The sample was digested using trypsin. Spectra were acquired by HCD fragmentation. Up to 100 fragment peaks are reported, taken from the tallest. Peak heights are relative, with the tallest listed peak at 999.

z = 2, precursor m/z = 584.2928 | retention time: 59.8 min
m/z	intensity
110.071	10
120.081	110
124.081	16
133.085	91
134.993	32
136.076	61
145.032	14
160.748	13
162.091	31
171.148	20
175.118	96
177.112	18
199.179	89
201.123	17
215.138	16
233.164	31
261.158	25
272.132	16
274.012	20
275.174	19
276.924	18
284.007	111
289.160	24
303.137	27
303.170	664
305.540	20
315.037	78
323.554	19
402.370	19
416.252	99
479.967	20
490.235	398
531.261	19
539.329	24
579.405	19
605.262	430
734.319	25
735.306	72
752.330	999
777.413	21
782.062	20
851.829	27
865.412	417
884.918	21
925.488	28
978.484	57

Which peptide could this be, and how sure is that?
[Acetyl]-FLLFDSNNR (99%)

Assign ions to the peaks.
imm(F) (120.08), a1 (162.09), y1 (175.12), int(LF-CO) (233.16), int(LF) (261.16), y2-NH3 (272.13), a2 (275.17), y2 (289.16), y5^2+ (303.14), b2 (303.17), b3 (416.25), y4 (490.24), y5 (605.26), y6-H2O (734.32), y6-NH3 (735.31), y6 (752.33), y7 (865.41)

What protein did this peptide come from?
UL16-binding protein 1 (ULBP1, Q9BZM6), residues 148 to 156; the same sequence is also encoded elsewhere (other genes: 1).

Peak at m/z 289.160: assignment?
m/z 289.160, ion y2, the last 2 residues (NR), charge 1+.